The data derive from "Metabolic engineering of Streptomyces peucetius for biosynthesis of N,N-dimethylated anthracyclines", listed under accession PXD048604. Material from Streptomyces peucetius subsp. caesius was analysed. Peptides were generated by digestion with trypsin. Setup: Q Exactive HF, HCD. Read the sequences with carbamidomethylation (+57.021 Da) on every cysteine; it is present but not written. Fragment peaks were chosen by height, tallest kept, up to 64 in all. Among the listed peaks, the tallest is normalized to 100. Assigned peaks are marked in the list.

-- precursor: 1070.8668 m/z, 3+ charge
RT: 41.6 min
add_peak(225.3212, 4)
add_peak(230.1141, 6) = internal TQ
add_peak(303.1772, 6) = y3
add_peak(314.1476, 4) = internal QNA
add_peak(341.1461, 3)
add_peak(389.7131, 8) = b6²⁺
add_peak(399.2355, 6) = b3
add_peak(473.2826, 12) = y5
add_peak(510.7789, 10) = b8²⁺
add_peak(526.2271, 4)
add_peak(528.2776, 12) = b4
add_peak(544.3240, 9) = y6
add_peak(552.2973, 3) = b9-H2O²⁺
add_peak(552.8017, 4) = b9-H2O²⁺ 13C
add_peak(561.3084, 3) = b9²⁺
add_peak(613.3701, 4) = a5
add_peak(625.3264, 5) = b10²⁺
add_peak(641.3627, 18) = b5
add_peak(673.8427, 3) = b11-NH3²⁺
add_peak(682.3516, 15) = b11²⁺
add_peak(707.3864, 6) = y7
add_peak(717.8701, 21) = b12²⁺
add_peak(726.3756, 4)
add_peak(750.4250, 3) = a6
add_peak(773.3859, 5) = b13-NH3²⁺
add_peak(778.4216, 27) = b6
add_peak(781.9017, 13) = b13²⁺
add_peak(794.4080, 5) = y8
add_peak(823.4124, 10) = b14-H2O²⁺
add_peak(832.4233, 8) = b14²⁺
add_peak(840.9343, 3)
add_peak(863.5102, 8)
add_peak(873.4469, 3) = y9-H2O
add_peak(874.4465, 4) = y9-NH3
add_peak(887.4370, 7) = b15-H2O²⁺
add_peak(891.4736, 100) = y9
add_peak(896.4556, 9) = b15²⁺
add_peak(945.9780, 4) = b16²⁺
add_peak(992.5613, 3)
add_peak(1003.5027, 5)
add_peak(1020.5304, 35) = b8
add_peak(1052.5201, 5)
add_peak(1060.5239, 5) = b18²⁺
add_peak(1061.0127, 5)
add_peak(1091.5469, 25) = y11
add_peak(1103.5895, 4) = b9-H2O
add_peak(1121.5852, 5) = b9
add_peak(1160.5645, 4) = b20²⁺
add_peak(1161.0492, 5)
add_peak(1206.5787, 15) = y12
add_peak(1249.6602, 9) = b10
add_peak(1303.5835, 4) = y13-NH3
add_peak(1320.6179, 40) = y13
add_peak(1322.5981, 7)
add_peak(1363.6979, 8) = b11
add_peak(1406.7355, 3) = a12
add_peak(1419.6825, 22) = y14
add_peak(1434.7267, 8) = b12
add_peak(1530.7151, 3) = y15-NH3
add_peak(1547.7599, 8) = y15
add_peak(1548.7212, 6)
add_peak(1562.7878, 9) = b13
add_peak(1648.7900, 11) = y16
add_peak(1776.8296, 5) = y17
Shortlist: {"RIEELHLETQNAQTQVNDAEPSYAGLGAR": 0.99}
Calculated mass: 3209.5701 Da | Precursor error: +2.6 ppm | Bond coverage: 21 of 28 | Order not shown by the fragments: R1-E3, L7-E8, A19-E20, G25-L26, G27-R29